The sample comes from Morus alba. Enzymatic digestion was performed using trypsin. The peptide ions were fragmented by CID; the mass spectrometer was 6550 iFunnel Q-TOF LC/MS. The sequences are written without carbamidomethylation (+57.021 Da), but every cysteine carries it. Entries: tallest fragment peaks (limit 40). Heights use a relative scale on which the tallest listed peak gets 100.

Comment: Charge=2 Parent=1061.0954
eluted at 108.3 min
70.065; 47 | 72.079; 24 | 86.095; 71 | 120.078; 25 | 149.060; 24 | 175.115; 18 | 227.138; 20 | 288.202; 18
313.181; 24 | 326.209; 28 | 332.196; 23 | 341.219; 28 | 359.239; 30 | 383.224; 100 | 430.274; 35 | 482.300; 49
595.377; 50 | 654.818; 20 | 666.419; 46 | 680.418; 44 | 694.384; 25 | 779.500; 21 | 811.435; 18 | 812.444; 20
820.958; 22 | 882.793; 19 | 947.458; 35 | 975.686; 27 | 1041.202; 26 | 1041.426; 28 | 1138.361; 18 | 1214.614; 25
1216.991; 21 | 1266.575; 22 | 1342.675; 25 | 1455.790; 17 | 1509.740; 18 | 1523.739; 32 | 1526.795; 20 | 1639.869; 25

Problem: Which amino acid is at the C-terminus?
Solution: Arginine, i.e. R.

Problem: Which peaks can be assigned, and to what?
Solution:
y2	288.202
y3	359.239
y4	430.274
y6	680.418
y11	1214.614
y12	1342.675
y13	1455.790
y14	1526.795
y15	1639.869
b2	227.138
b3	326.209
b4	383.224
b5	482.300
b6	595.377
b7	666.419
b8	779.500
y15-H2O++	811.435
int. GVLA	341.219
Imm-V	72.079
Imm-L/I	86.095
Imm-F	120.078

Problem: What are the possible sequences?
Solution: [Acetyl]-ALVGVLALQGSFNEHIAALR - 99%